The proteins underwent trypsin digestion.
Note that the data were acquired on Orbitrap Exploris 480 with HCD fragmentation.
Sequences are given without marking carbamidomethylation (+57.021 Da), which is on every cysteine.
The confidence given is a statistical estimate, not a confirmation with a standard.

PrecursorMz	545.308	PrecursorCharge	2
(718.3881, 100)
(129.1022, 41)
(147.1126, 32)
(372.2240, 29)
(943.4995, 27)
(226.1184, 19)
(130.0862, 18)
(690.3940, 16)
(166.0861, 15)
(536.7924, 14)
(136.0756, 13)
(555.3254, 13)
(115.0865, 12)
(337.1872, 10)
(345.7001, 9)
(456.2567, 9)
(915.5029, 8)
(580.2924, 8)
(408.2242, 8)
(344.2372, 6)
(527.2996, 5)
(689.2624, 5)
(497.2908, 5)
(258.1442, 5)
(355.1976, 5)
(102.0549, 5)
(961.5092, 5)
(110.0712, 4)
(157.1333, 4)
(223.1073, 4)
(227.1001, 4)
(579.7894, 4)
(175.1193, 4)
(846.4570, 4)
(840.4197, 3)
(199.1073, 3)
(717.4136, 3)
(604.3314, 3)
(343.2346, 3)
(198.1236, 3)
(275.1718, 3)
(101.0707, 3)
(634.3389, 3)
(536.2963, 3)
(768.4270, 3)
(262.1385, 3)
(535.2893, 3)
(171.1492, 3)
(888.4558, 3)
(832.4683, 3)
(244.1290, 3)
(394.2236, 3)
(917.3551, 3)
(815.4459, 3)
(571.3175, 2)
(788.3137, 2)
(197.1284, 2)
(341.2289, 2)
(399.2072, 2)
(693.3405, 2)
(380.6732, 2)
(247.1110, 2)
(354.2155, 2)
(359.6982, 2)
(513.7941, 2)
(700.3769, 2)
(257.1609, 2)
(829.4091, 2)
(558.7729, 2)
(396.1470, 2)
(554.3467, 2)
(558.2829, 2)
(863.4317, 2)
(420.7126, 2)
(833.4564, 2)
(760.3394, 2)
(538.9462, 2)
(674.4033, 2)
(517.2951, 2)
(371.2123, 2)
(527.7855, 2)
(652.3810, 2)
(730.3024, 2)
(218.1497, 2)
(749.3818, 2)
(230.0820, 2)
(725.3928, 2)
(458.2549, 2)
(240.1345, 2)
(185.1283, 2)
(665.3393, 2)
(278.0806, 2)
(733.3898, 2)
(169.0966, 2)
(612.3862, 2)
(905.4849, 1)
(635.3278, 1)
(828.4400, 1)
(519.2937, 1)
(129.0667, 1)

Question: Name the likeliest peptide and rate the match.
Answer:
1) AIRDVYPQK - 0.99

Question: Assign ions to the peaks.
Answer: Imm-Q at 101.0707; y1-H2O+ at 129.1022; y1-NH3+ at 130.0862; Imm-Y at 136.0756; y1+ at 147.1126; a2+ at 157.1333; b2+ at 185.1283; int. PQ-CO at 198.1236; int. PQ at 226.1184; y2-H2O+ at 257.1609; y2-NH3+ at 258.1442; y2+ at 275.1718; b3+ at 341.2289; y3-H2O+ at 354.2155; y3-NH3+ at 355.1976; b6++ at 359.6982; y3+ at 372.2240; b7++ at 408.2242; b4+ at 456.2567; y4+ at 535.2893; precursor-H2O++ at 536.2963; precursor-NH3++ at 536.7924; b5+ at 555.3254; a6+ at 690.3940; b6-H2O+ at 700.3769; b6+ at 718.3881; y6+ at 749.3818; b7+ at 815.4459; y7-NH3+ at 888.4558; y7+ at 905.4849; a8+ at 915.5029; b8+ at 943.4995

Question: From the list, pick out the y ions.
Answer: y1, y2, y3, y4, y6 and y7.